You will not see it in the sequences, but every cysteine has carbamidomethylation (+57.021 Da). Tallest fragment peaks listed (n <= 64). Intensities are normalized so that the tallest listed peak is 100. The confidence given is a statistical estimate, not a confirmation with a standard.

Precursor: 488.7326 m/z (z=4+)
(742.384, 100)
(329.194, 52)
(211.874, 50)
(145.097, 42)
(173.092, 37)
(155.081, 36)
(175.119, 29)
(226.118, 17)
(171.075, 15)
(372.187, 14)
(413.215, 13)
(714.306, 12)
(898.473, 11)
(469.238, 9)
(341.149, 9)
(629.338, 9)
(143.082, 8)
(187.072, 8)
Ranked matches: {"GDKGEP(ox)GGPGADGVP(ox)GKDGPR": "30%"}
Observed mass: 1950.901 Da
Peak annotations:
mz,ion
155.081,internal-GP
171.075,b4-NH3^2+
175.119,y1
187.072,internal-GE
226.118,internal-PGA
329.194,y3
341.149,b4-NH3
629.338,y6
714.306,b8
742.384,y7
898.473,y9

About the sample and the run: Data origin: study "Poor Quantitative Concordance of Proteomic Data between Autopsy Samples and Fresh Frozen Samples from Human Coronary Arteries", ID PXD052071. The specimen is from Homo sapiens. The sample: material: left anterior descending coronary artery, proximal segment. enzyme=trypsin. Acquisition: HCD on Q Exactive HF.